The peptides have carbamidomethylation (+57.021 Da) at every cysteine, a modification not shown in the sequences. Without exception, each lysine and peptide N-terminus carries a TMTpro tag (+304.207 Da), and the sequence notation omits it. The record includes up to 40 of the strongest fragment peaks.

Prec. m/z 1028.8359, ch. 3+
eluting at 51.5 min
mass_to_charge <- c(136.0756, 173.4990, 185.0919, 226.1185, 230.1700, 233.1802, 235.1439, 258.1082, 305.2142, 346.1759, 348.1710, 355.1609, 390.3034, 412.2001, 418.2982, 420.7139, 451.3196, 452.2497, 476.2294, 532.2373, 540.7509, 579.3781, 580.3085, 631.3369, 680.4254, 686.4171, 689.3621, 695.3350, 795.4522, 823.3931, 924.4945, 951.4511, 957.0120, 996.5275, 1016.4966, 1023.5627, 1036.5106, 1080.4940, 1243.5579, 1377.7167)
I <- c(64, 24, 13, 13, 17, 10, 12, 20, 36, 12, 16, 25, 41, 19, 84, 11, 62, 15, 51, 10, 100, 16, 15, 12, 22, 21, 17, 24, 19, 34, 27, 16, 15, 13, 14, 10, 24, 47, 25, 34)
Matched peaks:
y1 451.3196
y2 579.3781
y3 680.4254
y4 795.4522
y5 924.4945
y6 1023.5627
y10 1377.7167
y10 2+ 689.3621
b1 452.2497
b2 580.3085
b3 695.3350
b4 823.3931
b5 951.4511
b6 1080.4940
b7 1243.5579
b3-CH4SO 631.3369
b6-CH4SO 1016.4966
internal PGA 226.1185
internal QE 258.1082
internal PGAE 355.1609
imm. Y 136.0756
tag ion 305.2142
Potential peptides:
1. M[Oxidation]QDQQEYYVTTPGAEVEDTQK, confident
Formula: C120[13C]14H208N28[15N]4O48S | Calculated mass: 3083.4891 Da | Bond coverage: 14 of 20 | Measured neutral mass: 3083.486 Da | Residues whose order the peaks leave open: Y8-T11, P12-E15

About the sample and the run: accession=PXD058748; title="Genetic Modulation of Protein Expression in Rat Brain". The origin of the sample is Rattus norvegicus. Recorded for this sample: material: whole brain. The digesting enzyme was trypsin. Acquisition: HCD on Orbitrap Fusion.